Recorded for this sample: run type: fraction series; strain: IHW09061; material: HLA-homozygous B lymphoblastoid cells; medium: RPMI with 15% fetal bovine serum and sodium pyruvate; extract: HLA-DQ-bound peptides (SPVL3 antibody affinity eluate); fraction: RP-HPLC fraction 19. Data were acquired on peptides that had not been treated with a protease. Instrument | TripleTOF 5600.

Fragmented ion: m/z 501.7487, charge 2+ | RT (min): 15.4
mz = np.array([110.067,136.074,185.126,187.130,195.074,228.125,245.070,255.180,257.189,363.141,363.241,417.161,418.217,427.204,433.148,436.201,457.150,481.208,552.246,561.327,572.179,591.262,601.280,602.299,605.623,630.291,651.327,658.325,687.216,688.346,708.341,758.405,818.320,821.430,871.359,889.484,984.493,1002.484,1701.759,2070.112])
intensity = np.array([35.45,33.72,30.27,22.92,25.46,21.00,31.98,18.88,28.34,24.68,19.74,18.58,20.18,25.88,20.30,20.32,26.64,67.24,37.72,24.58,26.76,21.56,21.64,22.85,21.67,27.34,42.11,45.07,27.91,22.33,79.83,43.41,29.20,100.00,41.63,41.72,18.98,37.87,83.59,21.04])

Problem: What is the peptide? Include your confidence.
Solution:
  DEVHAVGLY [almost certain, 99%]

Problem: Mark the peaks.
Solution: [(758.41, "y7"), (245.07, "b2 +DE"), (481.21, "b4 +VH"), (552.25, "b5 +A"), (651.33, "b6 +V"), (708.34, "b7 +G"), (821.43, "b8 +L"), (1002.48, "prec"), (136.07, "imm(Y)")]

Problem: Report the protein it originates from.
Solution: 5-aminolevulinate synthase, erythroid-specific, mitochondrial (ALAS2, P22557), residues 357 to 365 (other genes whose proteins hold it: 1).